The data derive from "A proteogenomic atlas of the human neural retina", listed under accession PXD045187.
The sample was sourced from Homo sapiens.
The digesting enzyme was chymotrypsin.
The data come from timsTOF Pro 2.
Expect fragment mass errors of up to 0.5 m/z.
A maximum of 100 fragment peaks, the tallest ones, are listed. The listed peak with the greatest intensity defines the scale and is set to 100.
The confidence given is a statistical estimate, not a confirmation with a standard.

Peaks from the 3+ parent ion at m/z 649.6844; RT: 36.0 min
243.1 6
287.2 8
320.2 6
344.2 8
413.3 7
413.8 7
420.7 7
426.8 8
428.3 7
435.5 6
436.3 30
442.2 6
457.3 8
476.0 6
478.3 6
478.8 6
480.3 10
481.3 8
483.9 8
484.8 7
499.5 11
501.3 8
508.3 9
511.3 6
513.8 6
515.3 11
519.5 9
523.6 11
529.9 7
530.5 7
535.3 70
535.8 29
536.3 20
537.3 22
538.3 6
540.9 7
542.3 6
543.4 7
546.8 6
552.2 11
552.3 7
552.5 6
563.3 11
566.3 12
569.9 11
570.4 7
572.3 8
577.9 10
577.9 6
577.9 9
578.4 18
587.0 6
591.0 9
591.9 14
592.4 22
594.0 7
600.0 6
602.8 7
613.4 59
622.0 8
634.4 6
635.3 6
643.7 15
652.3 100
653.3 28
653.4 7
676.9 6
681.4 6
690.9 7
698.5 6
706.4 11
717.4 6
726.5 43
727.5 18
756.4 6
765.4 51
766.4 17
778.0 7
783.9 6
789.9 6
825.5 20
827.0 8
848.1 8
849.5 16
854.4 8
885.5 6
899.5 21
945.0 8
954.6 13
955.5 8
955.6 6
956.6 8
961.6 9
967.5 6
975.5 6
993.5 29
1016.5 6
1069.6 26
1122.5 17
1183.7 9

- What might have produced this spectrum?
  TGKNVLIVEDIIDTGKTM
Certainty: 99%
Lower-ranked matches: none

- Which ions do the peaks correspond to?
  y4 436.3; y5 537.3; y6 652.3; y7 765.4; y9 993.5; y10 1122.5; b3 287.2; b6 613.4; b7 726.5; b8 825.5; b8²⁺ 413.3; b9 954.6; b10 1069.6; b10²⁺ 535.3; b11²⁺ 591.9; b14²⁺ 756.4; b17²⁺ 899.5; prec-H2O³⁺ 643.7; y5 iso1 538.3; y6 iso1 653.3; b7 iso1 727.5; y7 iso1 766.4; b9 iso1 955.5

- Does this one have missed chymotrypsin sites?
  The enzyme failed to cut after L6, giving a count of 1.

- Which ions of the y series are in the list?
  y4, y5, y6, y7, y9 and y10.